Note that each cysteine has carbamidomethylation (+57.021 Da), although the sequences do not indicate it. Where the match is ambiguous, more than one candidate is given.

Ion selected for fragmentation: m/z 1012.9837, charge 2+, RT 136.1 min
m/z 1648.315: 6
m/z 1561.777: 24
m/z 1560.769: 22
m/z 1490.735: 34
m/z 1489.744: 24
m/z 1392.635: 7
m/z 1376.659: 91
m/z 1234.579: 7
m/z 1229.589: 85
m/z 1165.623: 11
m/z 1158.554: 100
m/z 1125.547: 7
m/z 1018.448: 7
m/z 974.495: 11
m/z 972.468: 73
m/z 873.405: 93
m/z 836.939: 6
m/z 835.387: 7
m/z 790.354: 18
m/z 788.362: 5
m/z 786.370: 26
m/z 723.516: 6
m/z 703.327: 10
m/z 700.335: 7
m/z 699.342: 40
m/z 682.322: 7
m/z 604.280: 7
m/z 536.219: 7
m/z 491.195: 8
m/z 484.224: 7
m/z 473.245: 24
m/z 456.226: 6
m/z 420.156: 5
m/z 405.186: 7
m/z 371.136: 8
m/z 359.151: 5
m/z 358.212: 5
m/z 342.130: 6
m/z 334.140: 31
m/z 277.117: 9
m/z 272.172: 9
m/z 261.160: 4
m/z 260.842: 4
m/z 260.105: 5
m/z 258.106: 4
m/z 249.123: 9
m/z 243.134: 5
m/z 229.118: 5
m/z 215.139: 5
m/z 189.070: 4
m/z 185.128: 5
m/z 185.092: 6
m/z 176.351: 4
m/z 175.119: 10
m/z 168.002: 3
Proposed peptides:
- FEGMALFAWVSSPENSPR: 0.99
Modifications: none
Chemical formula: C92H133N23O27S
Calculated mass: 2023.9462 Da
Precursor error: +3.3 ppm
Intensity explained: 78%
Bond coverage: 14 of 17
Protein match: ABC transporter substrate-binding protein (B9G79_08215, A0A1Z3N7X4)
Species: Bdellovibrio bacteriovorus
Fragment ions:
  175.119 y1
  185.092 int SP
  185.128 int AL
  189.070 int GM
  249.123 a2
  260.105 int GMA
  261.160 int LF
  272.172 y2
  277.117 b2
  334.140 b3
  456.226 y4-NH3
  473.245 y4
  536.219 b5
  682.322 y6-NH3
  699.342 y6
  786.370 y7
  873.405 y8
  972.468 y9
  1158.554 y10
  1229.589 y11
  1376.659 y12
  1489.744 y13
  1490.735 y13 iso1
  1560.769 y14
  1561.777 y14 iso1

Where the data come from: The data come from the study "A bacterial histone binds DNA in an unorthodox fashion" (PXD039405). Recorded for this sample: organism: Bdellovibrio bacteriovorus; material: cells; extract: whole cell extract; method: Q Exactive, HCD, 120 min gradient. Enzyme used for proteolysis: trypsin. Acquired with HCD fragmentation.